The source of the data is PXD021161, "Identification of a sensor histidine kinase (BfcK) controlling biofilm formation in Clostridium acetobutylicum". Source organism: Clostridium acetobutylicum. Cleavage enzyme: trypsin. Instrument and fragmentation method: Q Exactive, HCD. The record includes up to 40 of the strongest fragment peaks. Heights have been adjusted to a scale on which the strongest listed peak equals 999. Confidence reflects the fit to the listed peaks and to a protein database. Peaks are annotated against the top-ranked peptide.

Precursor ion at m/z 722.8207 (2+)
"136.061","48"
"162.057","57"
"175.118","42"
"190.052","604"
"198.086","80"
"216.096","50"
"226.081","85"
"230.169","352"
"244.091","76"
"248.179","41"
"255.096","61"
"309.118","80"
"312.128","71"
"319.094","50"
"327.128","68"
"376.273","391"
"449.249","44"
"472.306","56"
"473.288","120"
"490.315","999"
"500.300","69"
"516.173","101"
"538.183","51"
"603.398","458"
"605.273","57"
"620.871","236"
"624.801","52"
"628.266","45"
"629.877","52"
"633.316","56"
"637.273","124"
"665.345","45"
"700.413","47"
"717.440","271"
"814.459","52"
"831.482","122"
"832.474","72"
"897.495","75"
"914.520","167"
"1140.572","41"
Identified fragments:
| m/z | ion |
|---|---|
| 376.273 | y1 |
| 490.315 | y2 |
| 603.398 | y3 |
| 717.440 | y4 |
| 831.482 | y5 |
| 190.052 | b1 |
| 319.094 | b2 |
| 472.306 | y2-H2O |
| 473.288 | y2-NH3 |
| 700.413 | y4-NH3 |
| 814.459 | y5-NH3 |
| 914.520 | y6-H3PO4 |
| 255.096 | b2-CH4SO |
| 516.173 | b4-H3PO4 |
| 162.057 | a1 |
| 216.096 | internal EN-CO |
| 226.081 | internal EN-H2O |
| 244.091 | internal EN |
| 230.169 | intact tag |
Proposed peptide: [Acetyl]-M[Oxidation]ENT[Phospho]NNINK[TMT6plex] (high)
Calculated mass: 1443.6268 Da
Source protein: Oligopeptide ABC transporter, permease component (CA_C3643, Q97D38)
Neutral mass: 1443.627 Da
Residues the ladder does not order: N3-T4